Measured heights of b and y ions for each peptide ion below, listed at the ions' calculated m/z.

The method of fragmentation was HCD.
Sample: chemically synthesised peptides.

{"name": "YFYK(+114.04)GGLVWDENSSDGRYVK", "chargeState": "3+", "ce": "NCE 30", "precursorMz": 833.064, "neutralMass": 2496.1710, "masses": [147.113, 246.181, 311.139, 311.687, 409.245, 456.233, 474.202, 513.254, 577.775, 622.367, 635.289, 716.340, 728.329, 737.394, 777.863, 824.426, 834.405, 862.916, 891.426, 911.458, 943.467, 1012.495, 1025.501, 1042.536, 1094.027, 1154.544, 1167.561, 1269.571, 1455.650, 1554.718, 1781.845], "heights": [13, 6, 55, 5, 3, 5, 5, 8, 10, 28, 10, 11, 34, 10, 18, 20, 6, 15, 100, 18, 8, 45, 24, 13, 47, 19, 8, 22, 19, 6, 3], "ann": ["y1+", "y2+", "b2+", "y5++", "y3+", "y8++", "b3+", "y9++", "y10++", "y5+", "y11++", "b4+", "y12++", "y6+", "y13++", "y7+", "y14++", "y15++", "y16++", "y8+", "b7+", "y17++", "y9+", "b8+", "y18++", "y10+", "y19++", "y11+", "y12+", "y13+", "y16+"]}

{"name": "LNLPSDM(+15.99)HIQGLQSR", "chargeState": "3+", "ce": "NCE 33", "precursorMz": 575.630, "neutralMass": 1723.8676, "masses": [175.119, 228.134, 262.151, 341.218, 390.210, 469.762, 503.294, 543.280, 560.315, 600.793, 644.309, 688.374, 692.836, 749.378, 801.458, 806.399, 938.517, 1085.552, 1287.611], "heights": [3, 97, 4, 8, 5, 5, 2, 10, 15, 6, 21, 26, 100, 14, 11, 2, 6, 1, 1], "ann": ["y1+", "b2+", "y2+", "b3+", "y3+", "y8++", "y4+", "y9++", "y5+", "y10++", "y11++", "y6+", "y12++", "y13++", "y7+", "y14++", "y8+", "y9+", "y11+"]}

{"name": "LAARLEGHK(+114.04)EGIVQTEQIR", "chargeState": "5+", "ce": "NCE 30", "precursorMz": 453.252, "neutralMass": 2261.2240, "masses": [175.119, 185.128, 288.203, 323.680, 407.223, 412.267, 416.262, 424.741, 463.925, 496.948, 545.304, 545.809, 610.331, 616.331, 638.841, 646.352, 654.393, 695.383, 744.918, 774.410, 848.474], "heights": [34, 10, 25, 2, 3, 2, 100, 5, 5, 2, 52, 5, 18, 4, 54, 62, 7, 45, 13, 4, 7], "ann": ["y1+", "b2+", "y2+", "y5++", "b10+++", "b4+", "y3+", "b8++", "b12+++", "b13+++", "y4+", "b9++", "b10++", "b16+++", "b11++", "y5+", "b6+", "b12++", "b13++", "y6+", "b8+"]}

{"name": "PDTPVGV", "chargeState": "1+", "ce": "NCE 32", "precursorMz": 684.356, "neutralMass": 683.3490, "masses": [175.108, 213.087, 274.176, 314.135, 371.229, 411.187, 472.277, 510.256, 567.277], "heights": [3, 25, 10, 47, 100, 5, 18, 17, 5], "ann": ["y2+", "b2+", "y3+", "b3+", "y4+", "b4+", "y5+", "b5+", "b6+"]}